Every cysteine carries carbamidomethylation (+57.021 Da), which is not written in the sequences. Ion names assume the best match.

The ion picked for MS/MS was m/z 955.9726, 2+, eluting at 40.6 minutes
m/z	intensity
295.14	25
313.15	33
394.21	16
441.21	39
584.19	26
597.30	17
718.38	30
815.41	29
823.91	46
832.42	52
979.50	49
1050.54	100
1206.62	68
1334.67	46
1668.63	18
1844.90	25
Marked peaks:
mz,ion
718.38,y6
832.42,y7
979.50,y8
1050.54,y9
1206.62,y11
1334.67,y12
823.91,y15++
815.41,y7-NH3
295.14,internal PSQ-H2O
313.15,internal PSQ
441.21,internal PSQQ
ID: YTPSQQGVAFNSGAK(lac)QR
Assignment confidence: 35%
Also possible: none found
Precursor neutral mass: 1909.931 Da

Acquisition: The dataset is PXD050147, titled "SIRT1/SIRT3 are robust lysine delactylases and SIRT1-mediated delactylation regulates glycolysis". Organism: Homo sapiens. Sample conditions: strain: HepG2; material: cells; health: hepatoblastoma; genotype: SIRT1 knockout; extract: lysine lactylation peptide enrichment (pan anti-Kla). Digestion protease: trypsin. Recorded with HCD fragmentation (instrument: Q Exactive HF).